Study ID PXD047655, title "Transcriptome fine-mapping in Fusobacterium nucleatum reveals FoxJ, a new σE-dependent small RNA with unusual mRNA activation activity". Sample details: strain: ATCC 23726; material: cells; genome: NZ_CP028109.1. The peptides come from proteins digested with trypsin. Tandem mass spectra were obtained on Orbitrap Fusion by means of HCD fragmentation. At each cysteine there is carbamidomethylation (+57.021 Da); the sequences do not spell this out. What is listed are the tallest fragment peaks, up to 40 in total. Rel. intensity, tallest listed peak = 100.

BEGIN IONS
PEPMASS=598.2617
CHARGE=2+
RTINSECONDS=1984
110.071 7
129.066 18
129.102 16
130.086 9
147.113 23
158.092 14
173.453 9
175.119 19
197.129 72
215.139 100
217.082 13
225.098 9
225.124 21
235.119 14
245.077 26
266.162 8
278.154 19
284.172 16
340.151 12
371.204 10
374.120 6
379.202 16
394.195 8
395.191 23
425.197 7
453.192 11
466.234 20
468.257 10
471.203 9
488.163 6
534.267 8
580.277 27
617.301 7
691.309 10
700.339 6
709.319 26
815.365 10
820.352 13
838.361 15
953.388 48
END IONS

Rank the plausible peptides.
EIDEENSTMK (confidence 99%)

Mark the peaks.
y1-H2O: 129.102
y1-NH3: 130.086
y1: 147.113
a2: 215.139
int. DE-CO: 217.082
b2-H2O: 225.124
int. DE: 245.077
y2: 278.154
b3-H2O: 340.151
int. DEE: 374.120
y3: 379.202
y4: 466.234
int. DEEN: 488.163
y5: 580.277
y6-H2O: 691.309
y6: 709.319
y7-H2O: 820.352
y7: 838.361
y8: 953.388

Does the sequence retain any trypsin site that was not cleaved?
None.

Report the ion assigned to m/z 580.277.
Ion: y5. m/z: 580.277. Corresponds to the last 5 residues (NSTMK), charge 1+.

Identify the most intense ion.
The ion at m/z 215.139 is a2, corresponding to the first 2 residues (EI), charge 1+, minus CO.

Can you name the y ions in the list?
y1, y2, y3, y4, y5, y6, y7 and y8.